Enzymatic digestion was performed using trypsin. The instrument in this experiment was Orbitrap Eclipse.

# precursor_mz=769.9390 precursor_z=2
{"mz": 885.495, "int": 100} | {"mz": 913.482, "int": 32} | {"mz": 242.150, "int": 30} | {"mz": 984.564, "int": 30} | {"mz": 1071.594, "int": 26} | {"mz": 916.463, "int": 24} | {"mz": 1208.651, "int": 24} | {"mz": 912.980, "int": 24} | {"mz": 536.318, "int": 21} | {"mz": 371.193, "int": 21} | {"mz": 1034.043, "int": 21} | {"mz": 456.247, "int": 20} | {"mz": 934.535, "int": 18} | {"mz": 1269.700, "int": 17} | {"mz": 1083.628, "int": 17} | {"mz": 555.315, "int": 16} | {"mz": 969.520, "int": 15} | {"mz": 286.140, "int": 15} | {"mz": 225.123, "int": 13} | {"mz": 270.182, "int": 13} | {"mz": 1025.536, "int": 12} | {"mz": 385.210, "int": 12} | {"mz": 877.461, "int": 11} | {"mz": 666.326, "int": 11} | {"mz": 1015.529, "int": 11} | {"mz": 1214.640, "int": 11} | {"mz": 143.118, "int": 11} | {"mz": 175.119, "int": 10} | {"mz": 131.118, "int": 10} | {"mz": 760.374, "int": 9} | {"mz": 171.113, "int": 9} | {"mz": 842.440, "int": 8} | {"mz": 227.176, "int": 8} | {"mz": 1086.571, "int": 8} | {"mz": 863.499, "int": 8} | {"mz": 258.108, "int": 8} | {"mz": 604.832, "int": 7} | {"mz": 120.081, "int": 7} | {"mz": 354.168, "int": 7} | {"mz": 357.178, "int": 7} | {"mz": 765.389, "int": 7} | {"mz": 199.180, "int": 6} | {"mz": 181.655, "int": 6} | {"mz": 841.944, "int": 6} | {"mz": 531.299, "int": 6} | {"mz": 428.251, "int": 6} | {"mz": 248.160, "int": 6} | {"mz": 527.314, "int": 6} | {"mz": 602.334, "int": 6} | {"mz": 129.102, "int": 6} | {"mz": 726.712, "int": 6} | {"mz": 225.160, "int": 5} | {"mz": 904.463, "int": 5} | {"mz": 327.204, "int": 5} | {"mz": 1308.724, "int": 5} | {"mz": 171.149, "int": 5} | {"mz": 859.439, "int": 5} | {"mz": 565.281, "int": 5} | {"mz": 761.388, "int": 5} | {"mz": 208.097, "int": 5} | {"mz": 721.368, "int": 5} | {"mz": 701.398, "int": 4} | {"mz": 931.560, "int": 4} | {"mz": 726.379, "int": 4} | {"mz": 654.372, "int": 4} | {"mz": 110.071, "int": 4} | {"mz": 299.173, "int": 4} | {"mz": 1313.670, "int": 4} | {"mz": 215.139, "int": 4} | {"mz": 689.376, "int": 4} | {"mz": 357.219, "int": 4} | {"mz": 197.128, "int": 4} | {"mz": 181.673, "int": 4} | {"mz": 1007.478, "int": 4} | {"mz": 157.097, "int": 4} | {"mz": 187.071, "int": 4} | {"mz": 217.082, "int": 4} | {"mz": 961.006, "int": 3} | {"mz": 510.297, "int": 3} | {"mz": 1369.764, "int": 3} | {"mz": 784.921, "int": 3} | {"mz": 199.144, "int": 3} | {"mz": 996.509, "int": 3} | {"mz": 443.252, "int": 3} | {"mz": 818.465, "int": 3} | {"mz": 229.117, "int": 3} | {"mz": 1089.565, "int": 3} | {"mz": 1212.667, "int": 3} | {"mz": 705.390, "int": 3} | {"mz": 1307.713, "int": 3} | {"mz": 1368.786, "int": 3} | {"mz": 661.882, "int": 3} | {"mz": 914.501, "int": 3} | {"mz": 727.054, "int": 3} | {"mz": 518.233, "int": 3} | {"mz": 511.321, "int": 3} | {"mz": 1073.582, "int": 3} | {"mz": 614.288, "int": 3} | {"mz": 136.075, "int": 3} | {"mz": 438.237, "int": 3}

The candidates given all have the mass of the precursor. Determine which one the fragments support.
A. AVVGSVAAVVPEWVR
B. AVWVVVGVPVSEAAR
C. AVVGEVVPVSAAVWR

C fits best.

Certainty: 0.99
Matched peaks: {"175.12": "y1", "531.30": "y4", "602.33": "y5", "689.38": "y6", "885.50": "y8", "443.25": "y8++", "984.56": "y9", "1083.63": "y10", "1212.67": "y11", "1269.70": "y12", "1368.79": "y13", "171.11": "b2", "270.18": "b3", "327.20": "b4", "456.25": "b5", "555.32": "b6", "654.37": "b7", "438.24": "b5-H2O", "143.12": "a2", "428.25": "a5", "286.14": "internal VGE", "385.21": "internal VVGE"}
Likely also present: LQEIAANNFVHHALVDYVVR, 3+, precursor 770.08. Ions: b2 242.15, b3 371.19, y4 536.32, y7 863.50, y8 934.54, y9 1071.59, y10 1208.65